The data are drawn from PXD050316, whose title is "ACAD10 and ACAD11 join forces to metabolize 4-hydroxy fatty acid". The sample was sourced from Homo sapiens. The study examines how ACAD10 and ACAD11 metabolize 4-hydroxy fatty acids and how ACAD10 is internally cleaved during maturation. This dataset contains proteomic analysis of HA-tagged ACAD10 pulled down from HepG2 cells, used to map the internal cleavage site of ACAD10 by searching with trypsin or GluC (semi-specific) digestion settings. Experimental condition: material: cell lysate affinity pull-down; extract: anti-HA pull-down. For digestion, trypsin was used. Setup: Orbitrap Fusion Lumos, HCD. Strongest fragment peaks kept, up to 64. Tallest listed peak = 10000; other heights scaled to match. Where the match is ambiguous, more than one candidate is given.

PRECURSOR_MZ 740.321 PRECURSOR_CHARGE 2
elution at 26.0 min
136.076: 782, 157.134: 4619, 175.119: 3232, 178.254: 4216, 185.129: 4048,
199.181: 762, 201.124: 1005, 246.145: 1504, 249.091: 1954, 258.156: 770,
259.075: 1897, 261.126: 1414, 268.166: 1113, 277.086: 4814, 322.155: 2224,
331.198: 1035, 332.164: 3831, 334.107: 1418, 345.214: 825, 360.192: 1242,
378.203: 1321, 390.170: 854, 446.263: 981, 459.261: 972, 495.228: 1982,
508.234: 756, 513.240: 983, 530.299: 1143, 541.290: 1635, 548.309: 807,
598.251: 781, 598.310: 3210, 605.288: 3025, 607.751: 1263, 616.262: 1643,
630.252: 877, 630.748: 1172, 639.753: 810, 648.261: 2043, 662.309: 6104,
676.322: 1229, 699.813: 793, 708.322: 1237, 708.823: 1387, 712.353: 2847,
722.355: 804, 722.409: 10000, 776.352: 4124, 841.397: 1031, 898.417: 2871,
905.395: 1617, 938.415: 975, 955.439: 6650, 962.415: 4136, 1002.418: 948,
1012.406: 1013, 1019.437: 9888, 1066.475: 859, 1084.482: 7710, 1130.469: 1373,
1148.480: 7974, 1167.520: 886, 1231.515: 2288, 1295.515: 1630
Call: ALM[+15.9949]EGGENGPWM[+15.9949]R 99%
Mods: oxidation on M3 and oxidation on M12; Elemental formula: C61H94N18O21S2; Intensity explained: 73%; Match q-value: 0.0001; From protein: Acyl-CoA dehydrogenase family member 10 (ACAD10, Q6JQN1); Precursor neutral mass: 1478.627 Da
Marked peaks:
157.13: a2
175.12: y1
185.13: b2
249.09: int(M[+15.9949]E-CO)
258.16: y2-CH4SO
259.08: int(M[+15.9949]E-H2O)
261.13: int(LM[+15.9949])
268.17: b3-CH4SO
277.09: int(M[+15.9949]E)
322.16: y2
332.16: b3
334.11: int(M[+15.9949]EG)
390.17: int(LM[+15.9949]E)
508.23: y3
541.29: y4-CH4SO
598.31: y5-CH4SO
605.29: y4
616.26: y11-CH4SO²⁺
639.75: y11-NH3²⁺
648.26: y11²⁺
662.31: y5
708.32: precursor-CH4SO²⁺
708.82: precursor-CH4SO²⁺ isotope
712.35: y6-CH4SO
776.35: y6
841.40: y7-CH4SO
898.42: y8-CH4SO
905.40: y7
955.44: y9-CH4SO
962.42: y8
1002.42: y9-NH3
1019.44: y9
1084.48: y10-CH4SO
1130.47: y10-H2O
1148.48: y10
1231.52: y11-CH4SO
1295.52: y11